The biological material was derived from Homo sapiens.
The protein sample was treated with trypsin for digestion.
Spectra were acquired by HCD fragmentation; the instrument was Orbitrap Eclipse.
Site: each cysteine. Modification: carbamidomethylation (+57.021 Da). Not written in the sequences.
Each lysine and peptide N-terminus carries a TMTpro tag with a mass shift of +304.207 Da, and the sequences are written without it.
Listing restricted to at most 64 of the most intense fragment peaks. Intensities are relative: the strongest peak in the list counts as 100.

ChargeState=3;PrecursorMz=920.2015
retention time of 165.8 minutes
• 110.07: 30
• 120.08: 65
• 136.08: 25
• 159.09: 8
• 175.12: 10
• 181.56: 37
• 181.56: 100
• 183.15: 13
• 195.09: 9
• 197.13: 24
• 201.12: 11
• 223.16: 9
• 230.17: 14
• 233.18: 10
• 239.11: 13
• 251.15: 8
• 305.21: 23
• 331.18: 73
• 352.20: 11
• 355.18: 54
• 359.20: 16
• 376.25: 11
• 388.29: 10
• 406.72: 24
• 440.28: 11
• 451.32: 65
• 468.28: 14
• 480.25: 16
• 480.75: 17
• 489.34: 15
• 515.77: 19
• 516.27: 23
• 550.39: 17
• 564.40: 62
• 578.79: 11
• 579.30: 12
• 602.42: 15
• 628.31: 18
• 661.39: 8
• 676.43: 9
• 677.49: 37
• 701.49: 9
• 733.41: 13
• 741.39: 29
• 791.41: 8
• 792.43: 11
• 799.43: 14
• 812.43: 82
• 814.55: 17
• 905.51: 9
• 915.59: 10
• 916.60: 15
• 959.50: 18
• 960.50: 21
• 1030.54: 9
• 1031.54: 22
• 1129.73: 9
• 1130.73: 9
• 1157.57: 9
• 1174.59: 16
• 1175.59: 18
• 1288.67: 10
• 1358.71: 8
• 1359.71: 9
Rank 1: YCLAFASGLAATVTITHLLK
How sure: near certain, 99%
Error: +2.8 ppm
Explained intensity: 46%
Cleavages seen: 14 of 19
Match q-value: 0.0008
Ions assigned:
812.43  b_4
120.08  imm F
451.32  y_1
564.40  y_2
677.49  y_3
110.07  imm H
741.39  b_3
136.08  imm Y
305.21  intact tag
960.50  b_5 isotope
628.31  b_2
959.50  b_5
1175.59  b_8 isotope
814.55  y_4
1174.59  b_8
468.28  b_1
440.28  a_1
352.20  int ITH
915.59  y_5
1130.73  y_7 isotope
1129.73  y_7
1030.54  b_6
1359.71  b_10 isotope
1358.71  b_10